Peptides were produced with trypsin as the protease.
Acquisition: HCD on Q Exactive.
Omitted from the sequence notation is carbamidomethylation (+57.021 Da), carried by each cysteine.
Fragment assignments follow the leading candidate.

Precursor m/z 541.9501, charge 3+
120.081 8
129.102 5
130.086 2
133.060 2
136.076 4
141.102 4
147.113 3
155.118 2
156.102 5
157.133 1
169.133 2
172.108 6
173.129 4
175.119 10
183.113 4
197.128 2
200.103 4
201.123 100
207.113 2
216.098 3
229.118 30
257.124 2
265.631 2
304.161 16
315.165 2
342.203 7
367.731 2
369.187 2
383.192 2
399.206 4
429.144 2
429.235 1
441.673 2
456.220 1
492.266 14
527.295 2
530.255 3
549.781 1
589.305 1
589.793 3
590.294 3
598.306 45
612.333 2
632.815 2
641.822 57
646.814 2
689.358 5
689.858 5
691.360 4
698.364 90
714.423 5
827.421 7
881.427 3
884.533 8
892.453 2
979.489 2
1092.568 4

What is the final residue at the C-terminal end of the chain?
R = arginine.

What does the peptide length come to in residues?
14 amino acid residues.

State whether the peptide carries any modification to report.
No, none to report.

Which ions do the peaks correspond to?
175.119 y1 +R
304.161 y2 +E
530.255 y4 +PE
265.631 y4++
827.421 y7 +PLS
492.266 y8++ +R
549.781 y9++ +D
598.306 y10++ +P
641.822 y11++ +S
698.364 y12++ +L
229.118 b2 +DI
342.203 b3 +L
429.235 b4 +S
589.305 y10-H2O++
589.793 y10-NH3++
632.815 y11-H2O++
689.358 y12-H2O++
201.123 a2
369.187 int PDR
456.220 int SPDR
590.294 y10-NH3++ 13C
689.858 y12-H2O++ 13C

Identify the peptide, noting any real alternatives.
DILSPDRPLSPEER
Assignment confidence: firm, 99%

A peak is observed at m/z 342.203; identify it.
The annotation at m/z 342.203 is b3, which stands for the first 3 residues (DIL), charge 1+.

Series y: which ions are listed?
y1, y2, y4, y7, y8, y9, y10, y11 and y12.

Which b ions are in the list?
b2, b3 and b4.